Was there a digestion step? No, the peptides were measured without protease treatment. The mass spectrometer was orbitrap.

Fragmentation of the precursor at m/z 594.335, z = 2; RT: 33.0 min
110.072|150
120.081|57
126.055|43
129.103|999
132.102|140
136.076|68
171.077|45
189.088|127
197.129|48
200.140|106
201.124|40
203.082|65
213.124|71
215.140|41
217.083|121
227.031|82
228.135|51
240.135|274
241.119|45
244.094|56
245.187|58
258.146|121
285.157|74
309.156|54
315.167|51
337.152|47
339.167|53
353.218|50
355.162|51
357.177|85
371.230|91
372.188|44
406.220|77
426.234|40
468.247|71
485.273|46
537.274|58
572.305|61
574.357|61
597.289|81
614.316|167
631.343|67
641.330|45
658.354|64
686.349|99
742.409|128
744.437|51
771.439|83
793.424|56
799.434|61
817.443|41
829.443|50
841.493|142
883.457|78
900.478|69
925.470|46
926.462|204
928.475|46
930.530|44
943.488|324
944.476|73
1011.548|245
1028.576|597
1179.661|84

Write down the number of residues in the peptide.
The peptide is 10 residues long.

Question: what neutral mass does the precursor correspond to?
It comes to 1186.655 Da, via (m/z − 1.00728) × 2.

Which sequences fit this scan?
KEINEKSNIL
Match confidence: 99%

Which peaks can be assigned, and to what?
943.49 = b8, 240.14 = b2-H2O, 926.46 = b8-NH3, 614.32 = b5, 132.10 = y1, 742.41 = b6, 258.15 = b2, 371.23 = b3, 357.18 = internal EIN, 597.29 = b5-NH3, 406.22 = b7-H2O++, 468.25 = b4-NH3, 799.43 = y7-H2O, 574.36 = y5, 245.19 = y2, 339.17 = internal EIN-H2O, 315.17 = internal SNI, 353.22 = b3-H2O, 829.44 = b7, 925.47 = b8-H2O, 485.27 = b4, 241.12 = b2-NH3, 930.53 = y8, 372.19 = internal NEK, 817.44 = y7

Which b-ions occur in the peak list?
b2, b3, b4, b5, b6, b7 and b8.

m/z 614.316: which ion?
Ion: b5. m/z: 614.316. Corresponds to the first 5 residues (KEINE), charge 1+.

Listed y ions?
y1, y2, y5, y7 and y8.

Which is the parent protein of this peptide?
Structural maintenance of chromosomes protein 4 (SMC4, Q9NTJ3), residues 349 to 358.